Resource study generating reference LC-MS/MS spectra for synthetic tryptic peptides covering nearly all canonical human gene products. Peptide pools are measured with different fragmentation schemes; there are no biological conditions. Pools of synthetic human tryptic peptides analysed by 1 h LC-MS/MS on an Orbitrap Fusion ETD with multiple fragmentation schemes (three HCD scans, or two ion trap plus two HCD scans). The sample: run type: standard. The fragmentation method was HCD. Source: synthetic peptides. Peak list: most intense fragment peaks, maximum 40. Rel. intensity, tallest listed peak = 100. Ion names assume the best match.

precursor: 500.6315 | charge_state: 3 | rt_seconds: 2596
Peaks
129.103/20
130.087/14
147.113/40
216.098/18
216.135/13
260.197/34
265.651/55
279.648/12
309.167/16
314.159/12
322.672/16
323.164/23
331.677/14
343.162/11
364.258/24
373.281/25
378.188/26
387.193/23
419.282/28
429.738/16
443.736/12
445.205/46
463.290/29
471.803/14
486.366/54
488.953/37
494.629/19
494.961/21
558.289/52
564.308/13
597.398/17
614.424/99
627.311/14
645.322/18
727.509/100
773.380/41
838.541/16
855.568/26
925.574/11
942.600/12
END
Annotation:
147.113	y1
260.197	y2
373.281	y3
486.366	y4
614.424	y5
727.509	y6
364.258	y6^2
855.568	y7
942.600	y8
471.803	y8^2
216.135	b2
445.205	b4
558.289	b5
279.648	b5^2
645.322	b6
323.164	b6^2
773.380	b7
387.193	b7^2
443.736	b8^2
564.308	b10^2
129.103	y1-18
130.087	y1-17
597.398	y5-17
838.541	y7-17
925.574	y8-17
463.290	y8-17^2
627.311	b6-18
314.159	b6-18^2
378.188	b7-18^2
494.629	precursor-18^3
494.961	precursor-17^3
216.098	internal SQ
343.162	internal NDL
Best candidate: SKNDLSQLQLLIK - secure
Error: +0.5 ppm | Intensity explained: 83% | Backbone bonds with an ion: 10 of 12 | Observed mass: 1498.873 Da | Residues whose order the peaks leave open: S1-K2, N3-D4